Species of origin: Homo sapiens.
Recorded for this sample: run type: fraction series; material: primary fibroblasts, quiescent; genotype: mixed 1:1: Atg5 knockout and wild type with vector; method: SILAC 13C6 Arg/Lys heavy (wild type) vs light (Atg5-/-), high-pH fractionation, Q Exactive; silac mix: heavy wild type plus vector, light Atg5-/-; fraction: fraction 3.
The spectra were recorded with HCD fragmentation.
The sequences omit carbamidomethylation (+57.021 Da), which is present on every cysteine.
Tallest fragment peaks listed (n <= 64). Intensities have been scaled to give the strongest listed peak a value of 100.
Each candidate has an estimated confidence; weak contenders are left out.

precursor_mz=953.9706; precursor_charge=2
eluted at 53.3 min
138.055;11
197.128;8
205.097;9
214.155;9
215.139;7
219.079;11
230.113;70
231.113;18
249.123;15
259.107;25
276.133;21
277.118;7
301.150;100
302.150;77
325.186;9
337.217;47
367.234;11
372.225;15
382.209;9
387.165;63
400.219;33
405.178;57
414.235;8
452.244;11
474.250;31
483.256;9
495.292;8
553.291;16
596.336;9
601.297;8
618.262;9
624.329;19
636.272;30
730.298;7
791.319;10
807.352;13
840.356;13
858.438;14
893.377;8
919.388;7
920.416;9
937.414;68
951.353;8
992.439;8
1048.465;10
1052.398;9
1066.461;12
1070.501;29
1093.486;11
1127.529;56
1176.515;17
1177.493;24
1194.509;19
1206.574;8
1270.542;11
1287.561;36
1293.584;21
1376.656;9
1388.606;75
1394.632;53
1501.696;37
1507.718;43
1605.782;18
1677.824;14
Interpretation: TQAVLTVQEPHDGTQPW (high, 99%)
Molecular formula: C84H127N23O28; Calculated mass: 1905.9221 Da; Precursor error: +2.4 ppm; Intensity explained: 46%; Protein match: Myosin light chain kinase, smooth muscle (MYLK, Q15746); Stretches of unproven order: T1-Q2, H11-Q15
Identified fragments: 205.097 y1, 302.150 y2, 840.356 y7, 937.414 y8, 1066.461 y9, 1194.509 y10, 1293.584 y11, 1394.632 y12, 1507.718 y13, 1677.824 y15, 230.113 b2, 301.150 b3, 400.219 b4, 1605.782 b15, 1176.515 y10-H2O, 1177.493 y10-NH3, 382.209 b4-H2O, 495.292 b5-H2O, 596.336 b6-H2O, 372.225 a4, 197.128 int. LT-H2O, 215.139 int. LT, 636.272 int. PHDGTQ